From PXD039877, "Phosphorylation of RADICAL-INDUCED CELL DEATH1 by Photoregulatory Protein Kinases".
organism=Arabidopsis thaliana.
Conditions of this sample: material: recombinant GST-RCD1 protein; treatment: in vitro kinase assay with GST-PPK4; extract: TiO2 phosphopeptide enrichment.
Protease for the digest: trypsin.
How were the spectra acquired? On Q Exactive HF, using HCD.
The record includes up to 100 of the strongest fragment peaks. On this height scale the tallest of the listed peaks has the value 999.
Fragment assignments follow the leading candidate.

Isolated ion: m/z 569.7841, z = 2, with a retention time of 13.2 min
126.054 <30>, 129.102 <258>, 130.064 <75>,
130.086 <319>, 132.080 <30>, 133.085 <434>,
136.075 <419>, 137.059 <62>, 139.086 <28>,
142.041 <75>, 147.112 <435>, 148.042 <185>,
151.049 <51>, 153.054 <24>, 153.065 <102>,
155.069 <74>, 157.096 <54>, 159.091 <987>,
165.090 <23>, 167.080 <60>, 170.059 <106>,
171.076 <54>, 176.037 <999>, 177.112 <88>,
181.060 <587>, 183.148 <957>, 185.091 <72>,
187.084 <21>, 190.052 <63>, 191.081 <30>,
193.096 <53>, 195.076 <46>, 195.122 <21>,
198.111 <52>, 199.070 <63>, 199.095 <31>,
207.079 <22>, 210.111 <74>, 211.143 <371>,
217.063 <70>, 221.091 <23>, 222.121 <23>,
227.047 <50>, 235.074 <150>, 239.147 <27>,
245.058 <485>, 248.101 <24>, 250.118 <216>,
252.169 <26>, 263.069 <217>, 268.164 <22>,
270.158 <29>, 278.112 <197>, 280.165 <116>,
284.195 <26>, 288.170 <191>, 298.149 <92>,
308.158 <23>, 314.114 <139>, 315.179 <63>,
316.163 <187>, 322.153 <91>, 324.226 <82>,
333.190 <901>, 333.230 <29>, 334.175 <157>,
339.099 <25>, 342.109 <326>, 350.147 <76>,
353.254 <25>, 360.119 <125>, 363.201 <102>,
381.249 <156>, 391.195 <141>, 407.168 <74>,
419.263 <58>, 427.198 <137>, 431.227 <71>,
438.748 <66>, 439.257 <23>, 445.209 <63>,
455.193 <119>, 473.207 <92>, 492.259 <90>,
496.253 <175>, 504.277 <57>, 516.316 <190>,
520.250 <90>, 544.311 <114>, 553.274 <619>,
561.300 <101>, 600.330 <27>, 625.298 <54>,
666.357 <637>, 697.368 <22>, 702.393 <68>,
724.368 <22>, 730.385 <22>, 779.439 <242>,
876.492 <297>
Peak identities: 129.102 -> y1-H2O; 130.086 -> y1-NH3; 136.075 -> imm Y; 147.112 -> y1; 148.042 -> a1; 157.096 -> SP-CO internal; 159.091 -> imm W; 167.080 -> SP-H2O internal; 176.037 -> b1; 183.148 -> PI-CO internal; 185.091 -> SP internal; 193.096 -> GY-CO internal; 199.070 -> b2-CH4SO; 211.143 -> PI internal; 221.091 -> GY internal; 235.074 -> a2; 245.058 -> b2-H2O; 263.069 -> b2; 284.195 -> ILG internal; 315.179 -> y2-H2O; 316.163 -> y2-NH3; 322.153 -> YW-CO internal; 324.226 -> PIL internal; 333.190 -> y2; 334.175 -> LGY internal; 342.109 -> b3-H2O; 350.147 -> YW internal; 360.119 -> b3; 381.249 -> PILG internal; 407.168 -> GYW internal; 438.748 -> y7²⁺; 445.209 -> a4; 455.193 -> b4-H2O; 473.207 -> b4; 496.253 -> y3; 520.250 -> LGYW internal; 544.311 -> PILGY internal; 553.274 -> y4; 625.298 -> b6-H2O; 666.357 -> y5; 730.385 -> PILGYW internal; 779.439 -> y6; 876.492 -> y7
Best match: [+27.9949]-M[+15.9949]SPILGYWK [75%] / M[+15.9949]S[+27.9949]PILGYWK [15%]
Protein: Glutathione S-transferase class-mu 26 kDa isozyme (P08515)
Location: 1-9
Measured neutral mass: 1137.554 Da